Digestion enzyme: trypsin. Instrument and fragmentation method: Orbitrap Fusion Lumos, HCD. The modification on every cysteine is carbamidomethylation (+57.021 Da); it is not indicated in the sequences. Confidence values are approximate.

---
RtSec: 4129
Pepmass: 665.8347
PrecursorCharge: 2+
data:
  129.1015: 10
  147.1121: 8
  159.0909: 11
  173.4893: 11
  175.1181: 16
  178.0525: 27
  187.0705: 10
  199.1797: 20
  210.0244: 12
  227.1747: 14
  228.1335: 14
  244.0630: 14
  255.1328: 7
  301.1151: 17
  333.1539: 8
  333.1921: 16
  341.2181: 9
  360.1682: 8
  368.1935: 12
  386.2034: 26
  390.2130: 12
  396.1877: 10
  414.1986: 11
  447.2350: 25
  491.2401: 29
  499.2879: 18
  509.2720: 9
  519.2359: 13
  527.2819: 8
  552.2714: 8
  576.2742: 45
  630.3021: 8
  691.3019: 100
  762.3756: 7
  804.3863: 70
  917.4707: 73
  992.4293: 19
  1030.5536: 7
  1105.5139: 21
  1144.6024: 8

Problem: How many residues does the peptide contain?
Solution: Residues: 13.

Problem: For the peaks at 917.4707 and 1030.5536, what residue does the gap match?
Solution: Subtraction gives 113.0829, which matches the residue mass of leucine or isoleucine (L/I) (113.0841).

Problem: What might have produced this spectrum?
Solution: GEGGILIN[+0.9840]SQGER
Confidence in the match: 0.99

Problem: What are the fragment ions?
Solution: y6 (691.3019); y8 (917.4707); y7 (804.3863); y5 (576.2742); a5 (386.2034); int(IL-CO) (199.1797); a6 (499.2879); b4 (301.1151); y1 (175.1181); int(GGI) (228.1335); int(IL) (227.1747); b5 (414.1986); b2 (187.0705); b5-H2O (396.1877); int(GGIL) (341.2181); b6-H2O (509.2720); b6 (527.2819); y11 (1144.6024); y9 (1030.5536)

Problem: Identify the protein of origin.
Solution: Succinate dehydrogenase [ubiquinone] flavoprotein subunit, mitochondrial (Sdha, Q8K2B3), residues 313 to 325.

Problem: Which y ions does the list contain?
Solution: y1, y5, y6, y7, y8, y9 and y11.